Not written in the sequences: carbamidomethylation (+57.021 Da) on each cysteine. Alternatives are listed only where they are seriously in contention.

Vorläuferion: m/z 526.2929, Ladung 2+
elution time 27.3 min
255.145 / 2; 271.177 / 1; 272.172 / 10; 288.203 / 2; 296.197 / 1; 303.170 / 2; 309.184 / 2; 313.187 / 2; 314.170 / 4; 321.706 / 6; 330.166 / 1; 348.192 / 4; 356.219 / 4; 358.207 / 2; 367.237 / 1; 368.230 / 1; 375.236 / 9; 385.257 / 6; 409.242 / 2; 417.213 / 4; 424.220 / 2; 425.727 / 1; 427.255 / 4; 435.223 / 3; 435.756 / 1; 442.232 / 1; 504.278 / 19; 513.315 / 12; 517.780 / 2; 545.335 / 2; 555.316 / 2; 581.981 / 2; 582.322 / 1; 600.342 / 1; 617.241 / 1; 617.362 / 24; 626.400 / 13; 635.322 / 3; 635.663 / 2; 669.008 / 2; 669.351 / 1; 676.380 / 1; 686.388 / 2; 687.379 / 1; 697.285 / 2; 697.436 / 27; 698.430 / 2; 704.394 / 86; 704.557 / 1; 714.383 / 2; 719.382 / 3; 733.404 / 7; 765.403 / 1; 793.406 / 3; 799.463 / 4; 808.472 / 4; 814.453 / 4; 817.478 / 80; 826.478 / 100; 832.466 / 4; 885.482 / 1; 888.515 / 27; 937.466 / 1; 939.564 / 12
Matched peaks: y2 +LR at 288.203, y3 +S at 375.236, y4 +E at 504.278, y5 +L at 617.362, y5^2+ at 309.184, y6 +S at 704.394, y7 +L at 817.478, y7^2+ at 409.242, y8 +A at 888.515, b3 +YAL at 348.192, b4 +S at 435.223, y2-NH3 at 271.177, y3-NH3 at 358.207, y6-H2O at 686.388, y7-H2O at 799.463, y8-H2O^2+ at 435.756, b4-H2O at 417.213, precursor-NH3^2+ at 517.780, internal SLE at 330.166
Possible sequences: {"YALSLESLR": "99%"}
PTMs: none | Precursor mass error: +0.3 ppm | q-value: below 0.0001 | From protein: CheW-like domain-containing protein (MXAN_6030, Q1CZK8) | Protein positions: 52-60 | Protein's organism: Myxococcus xanthus | Observed mass: 1050.571 Da | Residues the ladder does not order: L8-R9
Likely co-fragmented peptide: IIEALQLPR [z=2] - y2 at 272.172, b3 at 356.219, y3 at 385.257, b4 at 427.255, y4 at 513.315, y5 at 626.400, y6 at 697.436, y7 at 826.478, y8 at 939.564

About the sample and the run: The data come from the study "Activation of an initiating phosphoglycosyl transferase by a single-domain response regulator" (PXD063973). Taxonomy: Myxococcus xanthus DK 1622. Proteins were cut into peptides with trypsin. Tandem mass spectra were obtained on Orbitrap Exploris 480 by means of HCD fragmentation.